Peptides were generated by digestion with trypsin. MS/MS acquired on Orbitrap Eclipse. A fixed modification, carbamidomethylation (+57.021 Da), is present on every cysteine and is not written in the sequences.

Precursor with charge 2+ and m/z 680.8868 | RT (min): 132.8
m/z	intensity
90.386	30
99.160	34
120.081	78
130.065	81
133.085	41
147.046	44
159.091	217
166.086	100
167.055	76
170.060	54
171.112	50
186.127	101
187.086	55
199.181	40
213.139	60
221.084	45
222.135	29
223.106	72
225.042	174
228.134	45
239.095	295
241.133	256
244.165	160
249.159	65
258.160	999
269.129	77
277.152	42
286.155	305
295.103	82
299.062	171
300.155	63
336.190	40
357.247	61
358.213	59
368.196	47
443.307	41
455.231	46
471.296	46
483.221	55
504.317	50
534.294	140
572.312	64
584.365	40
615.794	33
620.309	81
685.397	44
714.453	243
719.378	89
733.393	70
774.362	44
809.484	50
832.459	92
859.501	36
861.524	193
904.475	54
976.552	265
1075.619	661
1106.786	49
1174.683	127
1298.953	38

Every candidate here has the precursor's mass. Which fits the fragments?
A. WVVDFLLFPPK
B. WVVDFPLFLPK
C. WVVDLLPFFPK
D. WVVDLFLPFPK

Option B: WVVDFPLFLPK. Matched b and y ions stand at 7 for A, 9 for B, 6 for C and 6 for D.

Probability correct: 0.99
Explained peaks: imm(F) at 120.081 | imm(W) at 159.091 | y2+ at 244.165 | a2+ at 258.160 | b2+ at 286.155 | y3+ at 357.247 | int(FPL) at 358.213 | int(PLFL) at 471.296 | y4+ at 504.317 | y6+ at 714.453 | y7+ at 861.524 | y8+ at 976.552 | y9+ at 1075.619 | y10+ at 1174.683